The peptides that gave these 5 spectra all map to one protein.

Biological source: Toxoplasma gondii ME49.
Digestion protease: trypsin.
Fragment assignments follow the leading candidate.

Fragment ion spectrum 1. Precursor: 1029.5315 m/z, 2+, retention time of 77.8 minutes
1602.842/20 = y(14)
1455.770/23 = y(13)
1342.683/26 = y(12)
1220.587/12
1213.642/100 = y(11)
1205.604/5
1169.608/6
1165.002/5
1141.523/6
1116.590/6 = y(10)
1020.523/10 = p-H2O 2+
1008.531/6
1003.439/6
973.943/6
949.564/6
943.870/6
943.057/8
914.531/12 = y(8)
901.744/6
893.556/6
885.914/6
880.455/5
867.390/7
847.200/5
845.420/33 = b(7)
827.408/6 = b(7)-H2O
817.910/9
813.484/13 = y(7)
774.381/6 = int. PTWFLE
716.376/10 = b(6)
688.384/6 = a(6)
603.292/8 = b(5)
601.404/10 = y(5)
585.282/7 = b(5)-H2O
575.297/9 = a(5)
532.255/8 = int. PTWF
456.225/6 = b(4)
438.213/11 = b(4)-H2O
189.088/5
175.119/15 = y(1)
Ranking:
1. APTWFLEPSDTPDTVIIR (very high, 99%)

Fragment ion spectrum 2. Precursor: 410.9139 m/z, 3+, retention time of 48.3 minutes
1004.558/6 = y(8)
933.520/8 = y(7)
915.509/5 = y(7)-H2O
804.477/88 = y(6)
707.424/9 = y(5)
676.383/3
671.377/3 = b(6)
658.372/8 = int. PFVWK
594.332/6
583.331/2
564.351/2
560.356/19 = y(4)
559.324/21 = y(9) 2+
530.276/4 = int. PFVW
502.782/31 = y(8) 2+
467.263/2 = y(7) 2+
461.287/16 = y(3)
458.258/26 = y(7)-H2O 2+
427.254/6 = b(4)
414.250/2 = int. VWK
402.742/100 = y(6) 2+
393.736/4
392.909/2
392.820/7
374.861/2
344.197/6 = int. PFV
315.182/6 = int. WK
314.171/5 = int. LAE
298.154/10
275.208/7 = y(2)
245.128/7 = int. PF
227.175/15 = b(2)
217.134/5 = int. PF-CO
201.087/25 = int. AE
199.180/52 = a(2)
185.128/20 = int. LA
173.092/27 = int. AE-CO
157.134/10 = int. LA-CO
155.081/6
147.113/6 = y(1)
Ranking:
1. LLAEPFVWKK (very high, 99%)

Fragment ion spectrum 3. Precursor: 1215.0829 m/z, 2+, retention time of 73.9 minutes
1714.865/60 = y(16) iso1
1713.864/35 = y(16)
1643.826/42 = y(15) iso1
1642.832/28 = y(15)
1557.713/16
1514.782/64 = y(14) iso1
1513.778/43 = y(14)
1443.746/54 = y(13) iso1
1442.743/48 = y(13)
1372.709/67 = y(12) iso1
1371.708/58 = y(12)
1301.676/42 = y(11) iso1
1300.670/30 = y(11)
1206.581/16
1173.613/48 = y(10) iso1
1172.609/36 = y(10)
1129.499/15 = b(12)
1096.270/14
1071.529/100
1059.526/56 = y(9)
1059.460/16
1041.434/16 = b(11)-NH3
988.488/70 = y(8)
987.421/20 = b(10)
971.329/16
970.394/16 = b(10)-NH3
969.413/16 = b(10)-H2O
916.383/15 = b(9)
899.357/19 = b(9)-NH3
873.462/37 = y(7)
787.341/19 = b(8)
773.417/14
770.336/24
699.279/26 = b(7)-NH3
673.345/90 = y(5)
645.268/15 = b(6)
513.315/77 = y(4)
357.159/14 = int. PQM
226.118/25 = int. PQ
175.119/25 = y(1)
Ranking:
1. NSSPQMAAEAAAQLADTVC[Carbamidomethyl]PQIR (very high, 99%)

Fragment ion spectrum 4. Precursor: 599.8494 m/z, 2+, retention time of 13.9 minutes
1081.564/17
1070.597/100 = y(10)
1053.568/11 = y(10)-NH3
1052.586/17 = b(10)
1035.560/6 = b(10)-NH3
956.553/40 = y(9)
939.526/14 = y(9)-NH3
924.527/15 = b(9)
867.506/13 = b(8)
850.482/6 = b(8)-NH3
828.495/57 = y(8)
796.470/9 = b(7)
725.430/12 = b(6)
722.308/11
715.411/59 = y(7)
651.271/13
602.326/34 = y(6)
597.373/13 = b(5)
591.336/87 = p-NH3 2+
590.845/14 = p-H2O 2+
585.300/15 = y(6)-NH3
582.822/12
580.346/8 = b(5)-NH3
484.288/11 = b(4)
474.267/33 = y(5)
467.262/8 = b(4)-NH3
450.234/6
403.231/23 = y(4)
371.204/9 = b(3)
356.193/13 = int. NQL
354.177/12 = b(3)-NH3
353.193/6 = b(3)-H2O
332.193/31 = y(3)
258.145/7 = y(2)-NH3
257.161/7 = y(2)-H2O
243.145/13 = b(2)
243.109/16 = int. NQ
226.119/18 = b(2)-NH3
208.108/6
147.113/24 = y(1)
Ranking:
1. KNQLLQAAGQK (very high, 99%)

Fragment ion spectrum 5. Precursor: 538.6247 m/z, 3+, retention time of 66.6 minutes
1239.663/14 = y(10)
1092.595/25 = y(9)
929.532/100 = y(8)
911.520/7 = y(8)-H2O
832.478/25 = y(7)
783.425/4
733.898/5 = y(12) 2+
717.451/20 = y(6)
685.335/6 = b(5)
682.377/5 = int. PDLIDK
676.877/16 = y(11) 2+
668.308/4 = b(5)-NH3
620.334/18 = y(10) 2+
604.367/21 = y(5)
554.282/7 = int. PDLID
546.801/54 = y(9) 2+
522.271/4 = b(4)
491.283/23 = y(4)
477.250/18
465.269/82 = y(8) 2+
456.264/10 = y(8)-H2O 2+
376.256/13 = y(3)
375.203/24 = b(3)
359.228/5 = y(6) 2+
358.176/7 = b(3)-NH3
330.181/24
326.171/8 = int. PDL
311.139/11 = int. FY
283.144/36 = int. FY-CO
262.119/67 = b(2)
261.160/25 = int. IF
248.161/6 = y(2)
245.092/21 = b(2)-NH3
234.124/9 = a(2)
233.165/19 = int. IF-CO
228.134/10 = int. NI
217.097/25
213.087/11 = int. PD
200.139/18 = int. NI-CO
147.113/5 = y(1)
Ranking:
1. FNIFYPDLIDKTK (very high, 99%)

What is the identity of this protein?
Splicing factor Cactin (TGME49_244380, S8GPP8).

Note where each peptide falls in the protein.
LLAEPFVWKK (76-85), KNQLLQAAGQK (86-96), NSSPQMAAEAAAQLADTVCPQIR (274-296), FNIFYPDLIDKTK (609-621), APTWFLEPSDTPDTVIIR (622-639).

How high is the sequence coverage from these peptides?
The covered part amounts to 75 of 688 residues (11%).